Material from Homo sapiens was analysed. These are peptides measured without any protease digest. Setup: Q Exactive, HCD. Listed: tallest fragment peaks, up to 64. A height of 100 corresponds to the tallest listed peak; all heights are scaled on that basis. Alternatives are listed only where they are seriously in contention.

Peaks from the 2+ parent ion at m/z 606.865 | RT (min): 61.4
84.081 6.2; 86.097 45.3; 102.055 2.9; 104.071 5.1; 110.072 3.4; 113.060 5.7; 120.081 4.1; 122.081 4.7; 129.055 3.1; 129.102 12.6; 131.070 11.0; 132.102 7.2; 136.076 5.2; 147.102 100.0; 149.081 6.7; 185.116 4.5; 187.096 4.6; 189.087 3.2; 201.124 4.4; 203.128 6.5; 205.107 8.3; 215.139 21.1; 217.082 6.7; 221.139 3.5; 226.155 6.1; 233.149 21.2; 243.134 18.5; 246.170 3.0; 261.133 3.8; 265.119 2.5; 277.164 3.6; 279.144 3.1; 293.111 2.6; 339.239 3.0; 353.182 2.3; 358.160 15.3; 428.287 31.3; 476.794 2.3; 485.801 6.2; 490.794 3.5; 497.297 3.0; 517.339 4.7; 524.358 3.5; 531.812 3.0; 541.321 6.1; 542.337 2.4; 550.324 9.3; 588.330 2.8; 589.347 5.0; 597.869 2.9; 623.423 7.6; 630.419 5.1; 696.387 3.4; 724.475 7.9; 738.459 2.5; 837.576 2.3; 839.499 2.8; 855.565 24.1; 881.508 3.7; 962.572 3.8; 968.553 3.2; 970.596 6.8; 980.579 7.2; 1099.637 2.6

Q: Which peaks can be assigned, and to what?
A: 132.102 is y1, 233.149 is y2, 517.339 is y5, 630.419 is y6, 855.565 is y8, 428.287 is y8²⁺, 970.596 is y9, 485.801 is y9²⁺, 1099.637 is y10, 550.324 is y10²⁺, 243.134 is b2, 358.160 is b3, 696.387 is b6, 881.508 is b8, 980.579 is b9, 490.794 is b9²⁺, 541.321 is b10²⁺, 476.794 is y9-H2O²⁺, 962.572 is b9-H2O, 215.139 is a2, 201.124 is int. VT, 226.155 is int. PK, 339.239 is int. PKL, 524.358 is int. PKLGK, 623.423 is int. PKLGKV, 84.081 is Imm-K-NH3, 86.097 is Imm-L/I, 102.055 is Imm-E

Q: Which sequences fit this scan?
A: IEDPKLGKVTL (near certain)

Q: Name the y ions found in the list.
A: y1, y2, y5, y6, y8, y9 and y10.

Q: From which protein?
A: PAS domain-containing serine/threonine-protein kinase (PASK, Q96RG2), residues 1041 to 1051.

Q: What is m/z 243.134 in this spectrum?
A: It is b2 at m/z 243.134: the first 2 residues (IE), charge 1+.

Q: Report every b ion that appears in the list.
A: b2, b3, b6, b8, b9 and b10.